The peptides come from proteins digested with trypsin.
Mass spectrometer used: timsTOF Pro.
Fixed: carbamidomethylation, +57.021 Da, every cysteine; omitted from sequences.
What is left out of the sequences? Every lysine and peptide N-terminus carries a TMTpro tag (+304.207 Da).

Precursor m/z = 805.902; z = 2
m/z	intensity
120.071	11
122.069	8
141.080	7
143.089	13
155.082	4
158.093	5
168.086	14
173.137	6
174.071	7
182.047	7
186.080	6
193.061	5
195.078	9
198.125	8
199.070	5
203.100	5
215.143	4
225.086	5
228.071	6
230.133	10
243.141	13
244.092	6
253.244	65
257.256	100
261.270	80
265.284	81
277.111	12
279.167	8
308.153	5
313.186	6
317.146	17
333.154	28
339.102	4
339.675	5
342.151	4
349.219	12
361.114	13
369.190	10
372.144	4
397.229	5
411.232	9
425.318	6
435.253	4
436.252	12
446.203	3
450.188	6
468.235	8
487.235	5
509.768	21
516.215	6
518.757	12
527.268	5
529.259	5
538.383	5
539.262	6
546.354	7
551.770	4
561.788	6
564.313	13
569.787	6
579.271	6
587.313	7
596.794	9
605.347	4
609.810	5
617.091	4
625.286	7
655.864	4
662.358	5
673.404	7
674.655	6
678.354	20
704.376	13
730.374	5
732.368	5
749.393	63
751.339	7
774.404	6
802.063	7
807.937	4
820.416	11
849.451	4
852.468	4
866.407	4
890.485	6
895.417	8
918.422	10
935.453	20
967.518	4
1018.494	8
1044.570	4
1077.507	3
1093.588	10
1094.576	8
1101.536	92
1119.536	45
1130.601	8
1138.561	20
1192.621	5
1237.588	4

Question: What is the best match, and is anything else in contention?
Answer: {"MQNAADTTVLEN": 0.98}

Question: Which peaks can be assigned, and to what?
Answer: 436.252 b1; 564.313 b2; 678.354 b3; 749.393 b4; 820.416 b5; 935.453 b6; 244.092 y2-H2O; 732.368 b4-NH3; 918.422 b6-NH3; 1018.494 b7-H2O; 1119.536 b8-H2O

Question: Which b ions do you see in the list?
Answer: b1, b2, b3, b4, b5 and b6.

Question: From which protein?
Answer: Serine/threonine-protein phosphatase 4 regulatory subunit 1 isoform X4 (LOC100773668, A0A9J7G3W9), residues 988 to 999 (other genes whose proteins hold it: 2).

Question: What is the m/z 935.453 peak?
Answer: The identity of the m/z 935.453 peak is b6: the first 6 residues (MQNAAD), charge 1+.